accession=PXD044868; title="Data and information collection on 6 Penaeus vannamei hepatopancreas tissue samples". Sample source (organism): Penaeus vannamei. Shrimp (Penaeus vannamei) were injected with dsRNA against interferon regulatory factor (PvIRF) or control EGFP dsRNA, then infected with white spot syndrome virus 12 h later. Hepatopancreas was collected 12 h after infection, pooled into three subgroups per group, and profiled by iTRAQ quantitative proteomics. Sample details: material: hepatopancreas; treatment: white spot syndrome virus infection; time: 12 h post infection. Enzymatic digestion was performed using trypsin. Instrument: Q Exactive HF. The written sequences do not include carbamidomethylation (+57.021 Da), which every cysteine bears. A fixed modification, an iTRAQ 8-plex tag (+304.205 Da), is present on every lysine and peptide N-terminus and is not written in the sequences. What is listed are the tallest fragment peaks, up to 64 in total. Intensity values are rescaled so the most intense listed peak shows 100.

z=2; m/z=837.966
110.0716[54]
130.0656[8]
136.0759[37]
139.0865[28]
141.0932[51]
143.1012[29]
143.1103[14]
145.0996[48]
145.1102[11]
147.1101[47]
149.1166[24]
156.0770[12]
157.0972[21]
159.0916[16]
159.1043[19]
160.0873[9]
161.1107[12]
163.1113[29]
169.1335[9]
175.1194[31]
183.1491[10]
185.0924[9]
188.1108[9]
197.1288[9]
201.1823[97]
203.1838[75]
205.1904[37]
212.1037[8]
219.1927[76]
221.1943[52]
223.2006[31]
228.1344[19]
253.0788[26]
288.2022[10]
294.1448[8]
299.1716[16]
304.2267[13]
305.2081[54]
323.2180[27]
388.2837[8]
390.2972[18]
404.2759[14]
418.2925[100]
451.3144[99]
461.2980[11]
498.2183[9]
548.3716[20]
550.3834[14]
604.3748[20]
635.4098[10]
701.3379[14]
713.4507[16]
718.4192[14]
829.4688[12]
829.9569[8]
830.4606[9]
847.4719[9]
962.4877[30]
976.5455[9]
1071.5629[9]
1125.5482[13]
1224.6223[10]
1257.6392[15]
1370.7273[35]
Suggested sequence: LWNEDYVK, 99%
Mods: only the fixed ones
Theoretical neutral mass: 1673.9238 Da
Intensity explained: 26%
Cleavages seen: 7 of 7
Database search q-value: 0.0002
Protein match: Putative maltase-glucoamylase, intestinal-like (C7M84_024566, A0A423U0P7)
Residues whose order the peaks leave open: none
Interpreted peaks: 451.3144 is y1, 550.3834 is y2, 713.4507 is y3, 1071.5629 is y6, 1257.6392 is y7, 418.2925 is b1, 604.3748 is b2, 718.4192 is b3, 847.4719 is b4, 962.4877 is b5, 1125.5482 is b6, 1224.6223 is b7, 390.2972 is a1, 136.0759 is Imm-Y, 159.0916 is Imm-W